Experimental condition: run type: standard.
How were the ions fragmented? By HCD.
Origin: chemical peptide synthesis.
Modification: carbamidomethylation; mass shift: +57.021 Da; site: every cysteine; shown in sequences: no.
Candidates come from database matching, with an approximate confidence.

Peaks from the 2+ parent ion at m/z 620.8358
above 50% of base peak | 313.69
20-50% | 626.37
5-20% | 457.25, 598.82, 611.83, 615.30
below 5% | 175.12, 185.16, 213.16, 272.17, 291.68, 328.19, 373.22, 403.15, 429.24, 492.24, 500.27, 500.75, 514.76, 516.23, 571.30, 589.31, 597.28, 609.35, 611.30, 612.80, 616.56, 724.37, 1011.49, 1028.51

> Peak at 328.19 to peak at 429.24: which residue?
It works out to 101.05, which fits threonine (T) (residue mass 101.05).

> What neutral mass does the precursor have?
Taking the proton mass 1.00728 off the m/z and then multiplying by 2 gives 1239.657 Da.

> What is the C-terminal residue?
That is arginine (R).

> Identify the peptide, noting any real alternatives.
VLDTADPRTPR
Assignment confidence: 99%

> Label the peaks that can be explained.
y1+ = 175.12, y2+ = 272.17, y3+ = 373.22, y5+ = 626.37, y5++ = 313.69, y8++ = 457.25, y9+ = 1028.51, y9++ = 514.76, y10++ = 571.30, b2+ = 213.16, b3+ = 328.19, b4+ = 429.24, b6+ = 615.30, y5-NH3+ = 609.35, y6-NH3+ = 724.37, y9-NH3+ = 1011.49, b6-H2O+ = 597.28, a2+ = 185.16, precursor-H2O++ = 611.83, int DTAD = 403.15

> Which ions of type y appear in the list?
y1, y2, y3, y5, y8, y9 and y10.

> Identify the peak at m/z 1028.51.
Identity of m/z 1028.51: y9+ - the last 9 residues (DTADPRTPR), charge 1+.

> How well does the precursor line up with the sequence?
-0.1 ppm, based on a calculated m/z of 620.8359.

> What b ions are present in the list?
b2, b3, b4 and b6.